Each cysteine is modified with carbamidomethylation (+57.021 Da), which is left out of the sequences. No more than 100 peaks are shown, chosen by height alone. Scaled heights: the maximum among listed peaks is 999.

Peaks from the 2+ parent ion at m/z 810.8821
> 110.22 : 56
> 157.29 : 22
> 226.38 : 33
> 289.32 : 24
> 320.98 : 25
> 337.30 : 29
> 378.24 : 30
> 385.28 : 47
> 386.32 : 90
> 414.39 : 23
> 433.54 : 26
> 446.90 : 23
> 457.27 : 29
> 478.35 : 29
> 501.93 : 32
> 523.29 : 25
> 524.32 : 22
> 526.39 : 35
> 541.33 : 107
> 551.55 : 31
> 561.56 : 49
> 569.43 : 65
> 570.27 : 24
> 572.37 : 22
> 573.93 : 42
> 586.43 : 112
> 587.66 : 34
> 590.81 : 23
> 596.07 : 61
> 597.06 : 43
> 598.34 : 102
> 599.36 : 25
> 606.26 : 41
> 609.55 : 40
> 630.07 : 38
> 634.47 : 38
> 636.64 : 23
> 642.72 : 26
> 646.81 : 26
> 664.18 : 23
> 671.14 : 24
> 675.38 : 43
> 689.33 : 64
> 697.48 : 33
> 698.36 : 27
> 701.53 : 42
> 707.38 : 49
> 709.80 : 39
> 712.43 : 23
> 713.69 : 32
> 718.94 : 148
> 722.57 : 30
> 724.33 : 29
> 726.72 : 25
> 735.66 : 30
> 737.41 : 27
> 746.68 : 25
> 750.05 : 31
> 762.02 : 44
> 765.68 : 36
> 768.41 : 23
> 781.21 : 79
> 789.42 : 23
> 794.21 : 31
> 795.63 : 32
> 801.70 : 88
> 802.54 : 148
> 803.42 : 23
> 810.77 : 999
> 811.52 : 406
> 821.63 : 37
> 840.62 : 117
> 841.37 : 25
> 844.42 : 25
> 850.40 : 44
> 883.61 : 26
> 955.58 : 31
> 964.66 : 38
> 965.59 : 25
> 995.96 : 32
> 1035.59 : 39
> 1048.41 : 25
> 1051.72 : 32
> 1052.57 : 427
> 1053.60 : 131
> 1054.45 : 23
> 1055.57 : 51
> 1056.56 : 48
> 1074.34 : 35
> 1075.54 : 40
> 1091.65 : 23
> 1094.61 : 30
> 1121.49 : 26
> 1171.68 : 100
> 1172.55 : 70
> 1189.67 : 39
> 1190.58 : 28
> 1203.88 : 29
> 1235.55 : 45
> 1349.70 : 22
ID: ALSCHPDKNPDNPR
Assignment confidence: 99%
Modified residues: only the fixed ones | Formula: C66H105N23O23S | Theoretical neutral mass: 1619.7474 Da | Precursor mass error: +1.4 ppm | Share of listed intensity explained: 31% | From protein: DnaJ homolog subfamily C member 17 (DNAJC17, Q9NVM6) | Residues: 35-48
Ion assignments: 110.22: imm. H; 386.32: y3; 478.35: y8 2+; 541.33: a5; 569.43: b5; 570.27: b5 M+1; 586.43: y10-H2O 2+; 598.34: y5; 599.36: y5 M+1; 712.43: y6; 718.94: y12 2+; 781.21: b7; 840.62: y7; 955.58: y8; 1035.59: y9-NH3; 1052.57: y9; 1053.60: y9 M+1; 1171.68: y10-H2O; 1189.67: y10; 1190.58: y10 M+1; 1235.55: b11

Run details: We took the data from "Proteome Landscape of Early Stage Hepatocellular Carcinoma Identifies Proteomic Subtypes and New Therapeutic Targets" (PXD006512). The material is from Homo sapiens. The peptides result from digestion with trypsin. Data were collected with HCD fragmentation on Orbitrap Fusion. The fragment scans are low resolution (about ±0.5 m/z).